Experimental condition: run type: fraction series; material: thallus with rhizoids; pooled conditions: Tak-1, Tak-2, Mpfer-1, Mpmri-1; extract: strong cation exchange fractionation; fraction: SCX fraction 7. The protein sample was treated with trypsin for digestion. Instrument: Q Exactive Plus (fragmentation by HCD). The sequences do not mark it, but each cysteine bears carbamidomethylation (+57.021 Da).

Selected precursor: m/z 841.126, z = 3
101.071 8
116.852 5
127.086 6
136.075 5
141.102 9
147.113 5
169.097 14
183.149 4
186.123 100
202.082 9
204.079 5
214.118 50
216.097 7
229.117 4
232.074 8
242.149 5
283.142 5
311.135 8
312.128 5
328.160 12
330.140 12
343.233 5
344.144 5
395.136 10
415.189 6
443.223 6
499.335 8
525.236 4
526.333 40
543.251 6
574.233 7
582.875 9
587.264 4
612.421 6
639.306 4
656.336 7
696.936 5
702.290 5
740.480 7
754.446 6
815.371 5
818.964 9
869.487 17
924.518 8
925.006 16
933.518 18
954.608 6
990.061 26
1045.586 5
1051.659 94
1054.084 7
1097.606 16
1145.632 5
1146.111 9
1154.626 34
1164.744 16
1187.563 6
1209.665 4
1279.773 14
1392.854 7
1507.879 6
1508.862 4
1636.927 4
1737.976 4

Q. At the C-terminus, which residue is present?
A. Lysine, K.

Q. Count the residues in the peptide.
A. 22 residues long.

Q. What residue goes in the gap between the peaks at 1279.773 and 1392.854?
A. A residue mass of 113.084, that of leucine or isoleucine (L/I), matches the observed gap of 113.081.

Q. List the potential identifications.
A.
1. NVNSQLQTEDIDIPLTQIRPVK, very strong, 99%

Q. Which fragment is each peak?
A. 147.11 = y_1 | 343.23 = y_3 | 499.34 = y_4 | 612.42 = y_5 | 740.48 = y_6 | 954.61 = y_8 | 1051.66 = y_9 | 526.33 = y_9++ | 1164.74 = y_10 | 582.88 = y_10++ | 1279.77 = y_11 | 1392.85 = y_12 | 696.94 = y_12++ | 1507.88 = y_13 | 754.45 = y_13++ | 1636.93 = y_14 | 818.96 = y_14++ | 1737.98 = y_15 | 869.49 = y_15++ | 933.52 = y_16++ | 990.06 = y_17++ | 1054.08 = y_18++ | 1097.61 = y_19++ | 1154.63 = y_20++ | 214.12 = b_2 | 328.16 = b_3 | 415.19 = b_4 | 543.25 = b_5 | 656.34 = b_6 | 924.52 = y_16-H2O++ | 925.01 = y_16-NH3++ | 1045.59 = y_18-NH3++ | 1145.63 = y_20-H2O++ | 1146.11 = y_20-NH3++ | 311.14 = b_3-NH3 | 525.24 = b_5-H2O | 639.31 = b_6-NH3 | 186.12 = a_2 | 202.08 = internal NS | 216.10 = internal SQ | 229.12 = internal DI | 242.15 = internal QL | 312.13 = internal NSQ-H2O | 330.14 = internal NSQ | 344.14 = internal DID | 443.22 = internal NSQL | 101.07 = imm. Q

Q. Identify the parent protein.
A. F-ATPase gamma subunit (Mp_5g19870, A0AAF6BK76), residues 115 to 136.

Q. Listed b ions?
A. b2, b3, b4, b5 and b6.

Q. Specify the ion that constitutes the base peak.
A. The ion a_2 gives the peak at m/z 186.123; it corresponds to the first 2 residues (NV), charge 1+, minus CO.